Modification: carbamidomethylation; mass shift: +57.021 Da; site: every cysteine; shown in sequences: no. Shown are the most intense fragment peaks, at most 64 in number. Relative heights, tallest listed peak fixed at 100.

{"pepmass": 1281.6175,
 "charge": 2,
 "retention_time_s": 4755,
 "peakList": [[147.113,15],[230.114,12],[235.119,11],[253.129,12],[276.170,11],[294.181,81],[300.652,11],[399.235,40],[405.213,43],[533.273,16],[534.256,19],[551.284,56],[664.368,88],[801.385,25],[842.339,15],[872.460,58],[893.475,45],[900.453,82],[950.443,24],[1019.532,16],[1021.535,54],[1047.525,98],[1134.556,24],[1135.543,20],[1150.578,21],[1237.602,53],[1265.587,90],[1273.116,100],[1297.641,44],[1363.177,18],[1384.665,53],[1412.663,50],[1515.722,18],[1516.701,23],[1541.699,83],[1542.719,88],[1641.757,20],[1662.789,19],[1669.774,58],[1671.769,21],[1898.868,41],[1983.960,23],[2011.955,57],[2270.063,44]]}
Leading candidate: RIEGGSSNVFSMFEQTQIQEFK, very strong
Elemental formula: C112H172N30O37S; Calculated monoisotopic mass: 2561.2220 Da; Precursor error: -0.6 ppm; Share of listed intensity explained: 83%; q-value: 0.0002; Stretches of unproven order: R1-E3, G4-N8, T16-Q17, Q19-E20
Fragment matches: 147.113 is y1, 230.114 is internal QT, 276.170 is y2-18, 294.181 is y2, 399.235 is b3, 405.213 is y3-18, 533.273 is y4-18, 534.256 is y4-17, 551.284 is y4, 664.368 is y5, 801.385 is b8, 872.460 is a9, 893.475 is y7, 900.453 is b9, 1019.532 is a10, 1021.535 is y8, 1047.525 is b10, 1134.556 is b11, 1150.578 is y9, 1237.602 is a12, 1265.587 is b12, 1273.116 is p-17^2, 1297.641 is y10, 1384.665 is a13, 1412.663 is b13, 1515.722 is y12, 1541.699 is b14, 1662.789 is y13, 1669.774 is b15, 1898.868 is b17, 1983.960 is a18, 2011.955 is b18

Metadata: The sample was prepared from Mus musculus. The sample: material: soleus muscle fiber sarcoplasm, laser-microdissected; extract: tryptic digest. Proteolysis: trypsin. Spectrometer: Q Exactive.